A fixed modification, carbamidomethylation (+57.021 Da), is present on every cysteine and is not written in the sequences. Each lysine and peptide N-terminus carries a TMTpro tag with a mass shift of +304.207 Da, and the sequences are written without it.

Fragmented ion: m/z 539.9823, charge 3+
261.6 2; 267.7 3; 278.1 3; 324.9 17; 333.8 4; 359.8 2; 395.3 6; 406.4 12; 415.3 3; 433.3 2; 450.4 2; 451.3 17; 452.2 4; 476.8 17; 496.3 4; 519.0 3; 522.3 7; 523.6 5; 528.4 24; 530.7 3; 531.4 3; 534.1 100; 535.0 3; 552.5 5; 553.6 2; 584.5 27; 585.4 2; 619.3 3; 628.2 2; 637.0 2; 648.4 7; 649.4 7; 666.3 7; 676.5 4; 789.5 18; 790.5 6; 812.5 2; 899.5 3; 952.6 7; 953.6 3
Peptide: LEELYNTK [99%]
Calculated mass: 1616.9271 Da
Error: -1.2 ppm
Cleavages seen: 5 of 7
Stretches of unproven order: L1-E3
Peak assignments:
- b7(2+), 584.5
- b4, 789.5
- y3-H2O(2+), 324.9
- b5(2+), 476.8
- y1, 451.3
- y4-H2O(2+), 406.4
- b5, 952.6
- b4 isotope, 790.5
- b4(2+), 395.3
- y2, 552.5
- b3, 676.5
- y1 isotope, 452.2
- y3(2+), 333.8
- y4(2+), 415.3
- b5 isotope, 953.6
- y2 isotope, 553.6
- y1-H2O, 433.3

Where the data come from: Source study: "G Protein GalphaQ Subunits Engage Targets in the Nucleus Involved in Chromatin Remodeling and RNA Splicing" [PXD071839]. Material from Homo sapiens was analysed. The sample: strain: HEK293A; material: cells; extract: streptavidin pulldown of biotinylated proteins; multiplexed conditions: Galphaq(Q209L)-TurboID, Galphaq(wild type)-TurboID, TurboID-CaaX control. Digestion protease: trypsin. These are CID spectra acquired on Orbitrap Fusion. Fragment masses are of low resolution, good to about 0.5 m/z.